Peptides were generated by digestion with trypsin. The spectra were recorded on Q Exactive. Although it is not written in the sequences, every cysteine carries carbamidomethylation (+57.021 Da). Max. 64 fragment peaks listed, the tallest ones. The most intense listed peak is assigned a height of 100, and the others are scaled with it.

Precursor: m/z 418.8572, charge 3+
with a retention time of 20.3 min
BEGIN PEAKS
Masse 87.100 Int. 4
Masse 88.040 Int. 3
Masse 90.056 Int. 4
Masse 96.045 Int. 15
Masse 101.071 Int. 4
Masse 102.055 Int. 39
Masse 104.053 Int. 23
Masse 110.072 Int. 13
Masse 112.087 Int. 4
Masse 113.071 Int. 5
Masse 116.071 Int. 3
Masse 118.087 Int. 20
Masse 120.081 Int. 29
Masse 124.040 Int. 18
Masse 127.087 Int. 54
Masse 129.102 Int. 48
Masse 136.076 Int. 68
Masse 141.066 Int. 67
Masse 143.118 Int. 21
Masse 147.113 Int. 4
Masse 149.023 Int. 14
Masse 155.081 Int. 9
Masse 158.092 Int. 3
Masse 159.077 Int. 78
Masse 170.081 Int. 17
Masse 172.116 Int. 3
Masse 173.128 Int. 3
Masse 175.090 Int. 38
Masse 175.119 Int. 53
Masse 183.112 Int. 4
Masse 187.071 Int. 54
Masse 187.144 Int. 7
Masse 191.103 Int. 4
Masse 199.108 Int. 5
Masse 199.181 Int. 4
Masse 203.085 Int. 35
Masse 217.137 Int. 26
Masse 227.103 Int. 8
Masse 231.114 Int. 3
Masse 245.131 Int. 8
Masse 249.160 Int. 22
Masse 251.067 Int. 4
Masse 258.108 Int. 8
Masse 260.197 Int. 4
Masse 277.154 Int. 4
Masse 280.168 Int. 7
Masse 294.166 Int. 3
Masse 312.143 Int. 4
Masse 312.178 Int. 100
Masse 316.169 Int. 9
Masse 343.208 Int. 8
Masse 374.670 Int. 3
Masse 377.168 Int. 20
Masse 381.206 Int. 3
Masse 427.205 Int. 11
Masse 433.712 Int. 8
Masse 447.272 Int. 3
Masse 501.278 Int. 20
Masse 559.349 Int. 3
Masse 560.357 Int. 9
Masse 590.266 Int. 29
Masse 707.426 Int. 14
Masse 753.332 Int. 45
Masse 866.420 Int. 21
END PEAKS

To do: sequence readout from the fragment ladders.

The precursor ion at m/z 418.8572 carries charge 3+, so its neutral mass is 1253.550 Da.

Take water plus a proton (19.018) as the start and read the y series from the C-terminus:
y1 175.119: +156.101 = R
y2 312.178: +137.059 = H
y3 427.205: +115.027 = D
y4 590.266: +163.061 = Y
y5 753.332: +163.066 = Y
y6 866.420: +113.088 = L/I
Final y -> MH+: 388.14 = an unresolved gap

b-ion ladder, read starting at the N-terminus, from a single proton (1.007):
b 187.071: +186.064 = maybe W, or A + D, or E + G; order not shown
b 258.108: +71.037 = A

Joining the ladders at b 258.108 and y 866.420: 131.04 = M

Result: [186.064 Da]AMLYYDHR, incomplete where a mass is shown. Read L as L or I.

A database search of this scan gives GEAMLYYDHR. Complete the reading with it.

GE accounts for the 186.064 gap (calc. 186.064).
Whole peptide: calculated 1253.550 Da, measured 1253.550.

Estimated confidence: 99%
Labelled peaks:
immonium D: 88.040
immonium E: 102.055
immonium M: 104.053
immonium H: 110.072
immonium R-NH3: 112.087
immonium Y: 136.076
y_1-NH3: 158.092
a_2: 159.077
int AM-CO: 175.090
y_1: 175.119
b_2: 187.071
int AM: 203.085
int ML-CO: 217.137
int ML: 245.131
int LY-CO: 249.160
b_3: 258.108
int LY: 277.154
y_2-H2O: 294.166
y_2: 312.178
int AML: 316.169
y_5²⁺: 377.168
y_3: 427.205
y_6²⁺: 433.712
y_4: 590.266
y_5: 753.332
y_6: 866.420